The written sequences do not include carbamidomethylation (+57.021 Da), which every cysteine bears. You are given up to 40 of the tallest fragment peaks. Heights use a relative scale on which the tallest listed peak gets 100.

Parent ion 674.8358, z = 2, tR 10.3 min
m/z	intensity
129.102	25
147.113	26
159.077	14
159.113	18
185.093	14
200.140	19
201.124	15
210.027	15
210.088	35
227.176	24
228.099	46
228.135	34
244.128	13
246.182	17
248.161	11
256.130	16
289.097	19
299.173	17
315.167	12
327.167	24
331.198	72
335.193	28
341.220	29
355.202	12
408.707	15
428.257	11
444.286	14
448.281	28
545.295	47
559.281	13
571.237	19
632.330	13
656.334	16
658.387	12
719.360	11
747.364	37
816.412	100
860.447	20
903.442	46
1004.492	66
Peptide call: ASSVTSPSSPSDVK, probability 99%
Calculated mass: 1347.6518 Da; Backbone bonds with an ion: 9 of 13; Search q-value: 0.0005; Measured neutral mass: 1347.657 Da; Residues the ladder does not order: A1-S2, S3-V4, P10-D12
Peak labels: 816.41 = y8 | 1004.49 = y10 | 545.30 = y5 | 903.44 = y9 | 228.10 = b3-H2O | 147.11 = y1 | 129.10 = y1-H2O | 327.17 = b4-H2O | 571.24 = int(PSSPSD) | 246.18 = y2 | 201.12 = int(VT) | 408.71 = y8 2+ | 185.09 = int(SP) | 159.08 = b2 | 632.33 = y6 | 719.36 = y7

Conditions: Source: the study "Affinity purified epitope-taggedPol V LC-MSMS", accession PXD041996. The biological material was derived from Arabidopsis thaliana. Sample details: strain: T87 cell line; material: cultured cells; genotype: stably expressing 3xFLAG-10xHis-NRPE1 and GFP; extract: anti-FLAG affinity purified Pol V complex; medium: JPL3 medium. Enzyme: trypsin. Setup: Q Exactive, HCD.